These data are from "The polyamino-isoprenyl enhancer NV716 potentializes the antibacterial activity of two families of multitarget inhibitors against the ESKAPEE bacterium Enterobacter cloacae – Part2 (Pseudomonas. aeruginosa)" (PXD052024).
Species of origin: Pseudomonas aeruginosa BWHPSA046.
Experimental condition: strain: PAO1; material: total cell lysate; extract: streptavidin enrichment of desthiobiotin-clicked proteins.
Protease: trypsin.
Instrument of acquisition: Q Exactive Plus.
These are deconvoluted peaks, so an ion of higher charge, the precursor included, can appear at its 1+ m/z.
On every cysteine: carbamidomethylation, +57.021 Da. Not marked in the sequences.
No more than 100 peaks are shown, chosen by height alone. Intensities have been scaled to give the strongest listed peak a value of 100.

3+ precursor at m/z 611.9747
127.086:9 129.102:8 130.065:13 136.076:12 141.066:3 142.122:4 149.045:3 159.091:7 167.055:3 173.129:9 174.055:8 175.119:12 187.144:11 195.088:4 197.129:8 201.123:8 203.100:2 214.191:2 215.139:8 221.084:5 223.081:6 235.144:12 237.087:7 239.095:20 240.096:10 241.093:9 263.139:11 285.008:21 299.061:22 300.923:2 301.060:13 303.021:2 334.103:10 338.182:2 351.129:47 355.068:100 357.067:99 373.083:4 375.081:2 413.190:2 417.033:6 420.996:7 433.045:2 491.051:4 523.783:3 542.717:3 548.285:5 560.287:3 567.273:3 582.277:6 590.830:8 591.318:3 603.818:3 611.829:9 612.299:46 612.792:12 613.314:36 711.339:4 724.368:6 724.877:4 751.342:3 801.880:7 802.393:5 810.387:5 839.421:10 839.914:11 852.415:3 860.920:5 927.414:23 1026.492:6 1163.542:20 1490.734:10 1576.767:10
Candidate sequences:
  LTEGK(+43.01)VHVTDYTNASR (confidence 80%)
Annotation: 136.076 -> Y immonium | 175.119 -> y1 | 187.144 -> a2 | 197.129 -> b2-H2O | 215.139 -> b2 | 338.182 -> internal HVT | 548.285 -> y5 | 582.277 -> y10(2+) | 711.339 -> y6 | 801.880 -> y14-NH3(2+) | 810.387 -> y14(2+) | 852.415 -> y15-NH3(2+) | 860.920 -> y15(2+) | 927.414 -> y8 | 1026.492 -> y9 | 1163.542 -> y10 | 1490.734 -> y13